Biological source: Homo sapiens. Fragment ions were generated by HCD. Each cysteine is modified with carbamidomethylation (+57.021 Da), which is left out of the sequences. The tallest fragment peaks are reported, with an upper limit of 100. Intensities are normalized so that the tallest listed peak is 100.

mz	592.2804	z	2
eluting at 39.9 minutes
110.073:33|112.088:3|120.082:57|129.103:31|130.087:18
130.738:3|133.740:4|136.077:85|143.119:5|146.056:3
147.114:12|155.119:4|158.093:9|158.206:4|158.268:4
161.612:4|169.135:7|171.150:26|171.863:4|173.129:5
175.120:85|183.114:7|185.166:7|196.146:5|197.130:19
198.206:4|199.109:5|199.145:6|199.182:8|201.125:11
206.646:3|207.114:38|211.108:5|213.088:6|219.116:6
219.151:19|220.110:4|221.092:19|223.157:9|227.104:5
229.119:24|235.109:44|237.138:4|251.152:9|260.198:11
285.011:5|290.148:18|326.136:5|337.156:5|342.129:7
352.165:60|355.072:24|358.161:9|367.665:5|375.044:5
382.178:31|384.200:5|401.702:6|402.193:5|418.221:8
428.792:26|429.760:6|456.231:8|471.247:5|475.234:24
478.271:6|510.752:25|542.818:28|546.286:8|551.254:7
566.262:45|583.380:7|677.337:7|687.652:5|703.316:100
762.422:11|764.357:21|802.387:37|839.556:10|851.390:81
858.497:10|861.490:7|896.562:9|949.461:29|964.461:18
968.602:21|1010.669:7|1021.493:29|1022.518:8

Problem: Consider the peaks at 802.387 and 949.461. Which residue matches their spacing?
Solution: Subtraction gives 147.074, which matches the residue mass of phenylalanine (F) (147.068).

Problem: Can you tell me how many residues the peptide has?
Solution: The peptide is 9 residues long.

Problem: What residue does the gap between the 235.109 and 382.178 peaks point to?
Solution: The separation is 147.069, consistent with phenylalanine (F) at residue mass 147.068.

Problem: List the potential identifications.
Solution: YAFVHFEDR
ID confidence: high
Next best: nothing close

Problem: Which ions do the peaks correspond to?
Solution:
703.316: y5
175.120: y1
136.077: Y immonium
352.165: y5++
120.082: F immonium
566.262: y4
235.109: b2
207.114: a2
802.387: y6
110.073: H immonium
382.178: b3
949.461: y7
510.752: y8++
475.234: y7++
290.148: y2
158.093: y1-NH3
401.702: y6++
219.116: internal-AF
237.138: internal-VH
112.088: R-NH3 immonium

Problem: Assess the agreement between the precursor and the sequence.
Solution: Taking 592.2802 as the calculated m/z, the error equals +0.4 ppm.

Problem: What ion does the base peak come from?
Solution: m/z 703.316 is y5: the last 5 residues (HFEDR), charge 1+.

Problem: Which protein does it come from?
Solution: Heterogeneous nuclear ribonucleoprotein R (HNRNPR, O43390), residues 376 to 384.